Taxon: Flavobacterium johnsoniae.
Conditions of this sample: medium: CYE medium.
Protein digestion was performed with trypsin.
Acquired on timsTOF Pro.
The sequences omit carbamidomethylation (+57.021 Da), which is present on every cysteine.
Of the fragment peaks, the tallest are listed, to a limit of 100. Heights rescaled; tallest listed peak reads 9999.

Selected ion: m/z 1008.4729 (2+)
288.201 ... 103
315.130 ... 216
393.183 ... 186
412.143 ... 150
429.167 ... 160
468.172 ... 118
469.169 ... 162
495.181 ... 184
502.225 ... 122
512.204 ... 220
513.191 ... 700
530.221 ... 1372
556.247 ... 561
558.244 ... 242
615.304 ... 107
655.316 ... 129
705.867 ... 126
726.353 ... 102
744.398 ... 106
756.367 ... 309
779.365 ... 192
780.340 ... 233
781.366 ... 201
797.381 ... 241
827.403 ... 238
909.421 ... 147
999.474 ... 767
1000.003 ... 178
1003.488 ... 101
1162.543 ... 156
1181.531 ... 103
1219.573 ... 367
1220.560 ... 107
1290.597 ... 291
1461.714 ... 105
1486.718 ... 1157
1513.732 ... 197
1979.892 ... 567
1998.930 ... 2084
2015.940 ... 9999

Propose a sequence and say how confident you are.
{"QADNTPVAGYTAATVYMDK": "very high"}

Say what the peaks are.
393.183 is y_3; 556.247 is y_4; 655.316 is y_5; 756.367 is y_6; 827.403 is y_7; 999.474 is y_9; 1162.543 is y_10; 1219.573 is y_11; 1290.597 is y_12; 1486.718 is y_14; 315.130 is b_3; 429.167 is b_4; 530.221 is b_5; 726.353 is b_7; 797.381 is b_8; 412.143 is b_4-17; 512.204 is b_5-18; 513.191 is b_5-17; 779.365 is b_8-18; 780.340 is b_8-17; 502.225 is a_5; 2015.940 is precursor